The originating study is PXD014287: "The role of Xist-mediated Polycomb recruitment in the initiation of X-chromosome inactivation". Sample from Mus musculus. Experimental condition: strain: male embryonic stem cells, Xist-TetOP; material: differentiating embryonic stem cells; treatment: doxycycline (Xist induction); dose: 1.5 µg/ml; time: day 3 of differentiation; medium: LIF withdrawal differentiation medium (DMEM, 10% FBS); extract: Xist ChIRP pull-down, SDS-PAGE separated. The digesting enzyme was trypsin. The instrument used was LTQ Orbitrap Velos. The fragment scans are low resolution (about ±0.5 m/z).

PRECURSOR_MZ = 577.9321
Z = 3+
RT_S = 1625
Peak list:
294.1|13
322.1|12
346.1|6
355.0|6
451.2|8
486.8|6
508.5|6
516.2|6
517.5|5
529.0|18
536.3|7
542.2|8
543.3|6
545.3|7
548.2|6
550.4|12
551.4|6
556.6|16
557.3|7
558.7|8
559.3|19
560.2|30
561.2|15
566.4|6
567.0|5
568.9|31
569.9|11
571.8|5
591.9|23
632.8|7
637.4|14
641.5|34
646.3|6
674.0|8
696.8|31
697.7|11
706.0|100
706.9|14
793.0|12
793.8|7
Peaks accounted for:
mz,ion
294.1,a(2)
322.1,b(2) or y(2)
451.2,b(3)
516.2,b(9)-H2O++
529.0,y(13)+++
536.3,y(4)
556.6,y(9)++
591.9,y(10)++
641.5,y(11)++
696.8,b(12)-H2O++ or y(12)-H2O++
706.0,y(12)++ or b(12)++
793.0,y(13)++
Leading candidate: FC[+71.0371]EVAKENGM[+15.9949]DVFR
Estimated probability: 99%
Modifications: propionamide on C2 and oxidation on M10
Elemental formula: C74H114N20O24S2
Theoretical neutral mass: 1730.7756 Da
Intensity explained: 51%
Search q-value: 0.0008
Precursor neutral mass: 1730.774 Da
Order not fixed by the main ion series: C2-E3, K6-M10, D11-R14